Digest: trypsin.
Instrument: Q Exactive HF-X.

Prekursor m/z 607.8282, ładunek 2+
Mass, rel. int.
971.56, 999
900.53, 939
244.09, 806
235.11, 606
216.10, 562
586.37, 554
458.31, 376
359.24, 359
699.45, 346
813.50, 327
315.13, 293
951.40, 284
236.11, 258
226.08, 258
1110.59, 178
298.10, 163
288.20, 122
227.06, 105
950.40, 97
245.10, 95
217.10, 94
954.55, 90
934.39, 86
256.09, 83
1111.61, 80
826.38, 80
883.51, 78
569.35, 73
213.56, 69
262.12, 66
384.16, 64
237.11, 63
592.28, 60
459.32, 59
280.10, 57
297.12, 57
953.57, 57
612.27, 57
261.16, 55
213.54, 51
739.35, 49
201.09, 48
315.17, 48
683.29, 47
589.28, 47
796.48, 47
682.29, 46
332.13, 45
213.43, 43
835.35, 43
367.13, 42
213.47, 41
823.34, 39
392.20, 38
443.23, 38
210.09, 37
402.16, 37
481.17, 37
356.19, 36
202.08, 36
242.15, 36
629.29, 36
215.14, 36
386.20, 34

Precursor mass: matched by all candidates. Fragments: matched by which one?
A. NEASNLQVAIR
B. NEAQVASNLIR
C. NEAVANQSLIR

The answer is A.

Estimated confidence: 0.99
Labelled peaks: a2 216.10, b2-H2O 226.08, internal-LQ 242.15, b2 244.09, y2 288.20, b3-H2O 297.12, b3-NH3 298.10, b3 315.13, internal-NLQ 356.19, y3 359.24, b4 402.16, y4 458.31, y5-NH3 569.35, y5 586.37, b6-NH3 612.27, b6 629.29, y6 699.45, b7-H2O 739.35, y7-NH3 796.48, y7 813.50, y8-NH3 883.51, y8 900.53, y9-H2O 953.57, y9-NH3 954.55, y9 971.56